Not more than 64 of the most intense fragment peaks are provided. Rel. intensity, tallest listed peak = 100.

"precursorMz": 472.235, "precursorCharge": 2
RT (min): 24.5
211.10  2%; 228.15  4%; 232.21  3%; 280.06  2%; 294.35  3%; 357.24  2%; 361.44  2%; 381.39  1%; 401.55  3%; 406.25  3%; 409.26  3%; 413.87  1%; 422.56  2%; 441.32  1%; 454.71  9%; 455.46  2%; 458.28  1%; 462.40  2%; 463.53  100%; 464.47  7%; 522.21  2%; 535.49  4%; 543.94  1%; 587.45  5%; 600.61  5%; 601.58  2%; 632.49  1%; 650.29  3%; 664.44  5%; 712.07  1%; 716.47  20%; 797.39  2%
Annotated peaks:
294.35  y2
401.55  y6^2
409.26  b3
463.53  p-H2O^2
535.49  y4
650.29  b5
664.44  y5
797.39  b6
Best hit: [Formyl]-NHELQFK - 0.90
Chemical formula: C42H62N12O13 | Backbone bonds with an ion: 5 of 6 | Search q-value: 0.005 | Precursor neutral mass: 942.455 Da

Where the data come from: This sample is of Verticillium longisporum origin. Sample details: strain: Vl43; material: culture supernatant (exoproteome); medium: simulated xylem medium; time: 4 days in test medium after 4 days pre-culture. Proteins were digested with trypsin. Instrument: LTQ Orbitrap Velos (fragmentation by CID). Fragment masses are of low resolution, good to about 0.5 m/z.